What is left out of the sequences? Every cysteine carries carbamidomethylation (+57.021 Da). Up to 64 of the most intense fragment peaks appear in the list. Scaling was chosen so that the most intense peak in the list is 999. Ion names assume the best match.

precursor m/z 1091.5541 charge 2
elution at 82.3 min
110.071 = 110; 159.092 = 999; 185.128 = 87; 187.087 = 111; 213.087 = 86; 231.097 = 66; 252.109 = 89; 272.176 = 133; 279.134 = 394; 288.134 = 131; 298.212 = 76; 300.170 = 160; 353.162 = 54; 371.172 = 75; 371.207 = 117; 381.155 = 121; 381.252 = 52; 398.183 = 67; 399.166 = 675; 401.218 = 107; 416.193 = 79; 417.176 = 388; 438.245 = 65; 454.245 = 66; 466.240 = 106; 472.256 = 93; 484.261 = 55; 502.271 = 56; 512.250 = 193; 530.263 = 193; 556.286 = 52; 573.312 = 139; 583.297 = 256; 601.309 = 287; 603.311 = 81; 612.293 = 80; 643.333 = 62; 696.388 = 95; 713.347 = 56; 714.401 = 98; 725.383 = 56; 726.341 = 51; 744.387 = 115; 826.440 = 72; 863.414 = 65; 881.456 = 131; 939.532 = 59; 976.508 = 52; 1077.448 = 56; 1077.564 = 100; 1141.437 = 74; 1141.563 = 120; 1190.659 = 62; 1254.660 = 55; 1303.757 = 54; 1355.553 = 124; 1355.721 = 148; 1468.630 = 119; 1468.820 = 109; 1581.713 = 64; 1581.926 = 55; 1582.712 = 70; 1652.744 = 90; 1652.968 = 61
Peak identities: y2 at 279.13, y3 at 416.19, y16++ at 976.51, b2 at 231.10, b3 at 417.18, b4 at 530.26, y3-H2O at 398.18, y7-H2O at 863.41, b2-H2O at 213.09, b3-H2O at 399.17, b4-H2O at 512.25, int LA at 185.13, int NH at 252.11, int WL-CO at 272.18, int TW at 288.13, int LAL at 298.21, int WL at 300.17, int WLA at 371.21, int TWL at 401.22, int HTLN at 466.24, int TWLA at 472.26, imm. H at 110.07, imm. W at 159.09
Proposed peptide: ETWLALLTIMEHTLNHPY
How sure: good
Mods: none
Chemical formula: C101H152N24O28S
Monoisotopic mass: 2181.0929 Da
Mass error: +0.4 ppm
Intensity explained: 55%
Protein: Carboxypeptidase A1 (CPA1, P15085)
Protein positions: 402-419
Organism: Homo sapiens
Order not fixed by the main ion series: E1-T2, A5-N15, P17-Y18

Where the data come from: Taxonomy: Homo sapiens. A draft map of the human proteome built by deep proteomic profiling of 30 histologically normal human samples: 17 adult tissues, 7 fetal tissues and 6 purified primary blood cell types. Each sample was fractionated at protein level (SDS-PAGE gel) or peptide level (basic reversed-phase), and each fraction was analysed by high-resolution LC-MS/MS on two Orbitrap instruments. Sample details: clinical group: histologically normal; time: adult; material: pancreas; extract: SDS-PAGE gel protein fractionation; method: gel fractionation, LTQ Orbitrap Elite; fraction: 16. Fragmentation was done with HCD.